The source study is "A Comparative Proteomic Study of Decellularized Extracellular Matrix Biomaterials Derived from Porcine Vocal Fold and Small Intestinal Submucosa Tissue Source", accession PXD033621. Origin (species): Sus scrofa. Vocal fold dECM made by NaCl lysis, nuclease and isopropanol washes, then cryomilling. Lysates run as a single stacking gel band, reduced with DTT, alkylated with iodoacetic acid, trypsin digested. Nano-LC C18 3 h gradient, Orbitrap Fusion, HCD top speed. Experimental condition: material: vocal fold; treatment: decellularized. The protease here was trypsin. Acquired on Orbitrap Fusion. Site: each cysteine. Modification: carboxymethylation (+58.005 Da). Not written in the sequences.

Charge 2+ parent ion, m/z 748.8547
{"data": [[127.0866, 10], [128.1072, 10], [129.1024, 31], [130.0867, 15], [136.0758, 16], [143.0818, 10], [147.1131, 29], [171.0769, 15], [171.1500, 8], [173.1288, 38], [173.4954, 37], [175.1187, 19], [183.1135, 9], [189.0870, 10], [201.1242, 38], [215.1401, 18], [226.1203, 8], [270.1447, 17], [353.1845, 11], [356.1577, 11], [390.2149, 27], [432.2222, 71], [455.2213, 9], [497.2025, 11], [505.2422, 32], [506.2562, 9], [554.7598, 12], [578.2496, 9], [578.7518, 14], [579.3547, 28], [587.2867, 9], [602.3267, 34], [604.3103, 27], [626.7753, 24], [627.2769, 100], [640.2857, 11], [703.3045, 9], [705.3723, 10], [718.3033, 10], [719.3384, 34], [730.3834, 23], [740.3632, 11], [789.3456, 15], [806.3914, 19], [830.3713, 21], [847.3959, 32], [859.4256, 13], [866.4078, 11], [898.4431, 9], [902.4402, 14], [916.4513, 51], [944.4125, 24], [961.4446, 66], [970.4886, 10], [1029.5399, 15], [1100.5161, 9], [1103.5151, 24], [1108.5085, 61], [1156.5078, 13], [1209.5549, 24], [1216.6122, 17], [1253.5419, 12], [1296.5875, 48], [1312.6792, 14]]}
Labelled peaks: 129.1024 = y1-18, 130.0867 = y1-17, 147.1131 = y1, 171.0769 = int TS-18, 173.1288 = a2, 183.1135 = b2-18, 189.0870 = int TS, 201.1242 = b2, 270.1447 = b3-18, 390.2149 = y3, 505.2422 = y4, 554.7598 = y9^2, 587.2867 = y5-17, 604.3103 = y5, 640.2857 = y11-17^2, 719.3384 = y6, 830.3713 = y7-17, 847.3959 = y7, 944.4125 = y8-17, 961.4446 = y8, 1108.5085 = y9, 1209.5549 = y10, 1296.5875 = y11
Hits:
  VTSTFNQDVDGWK (99%)
Modified residues: none; Chemical formula: C66H97N17O23; Calculated monoisotopic mass: 1495.6943 Da; Mass error: +0.4 ppm; Intensity explained: 45%; Measured neutral mass: 1495.695 Da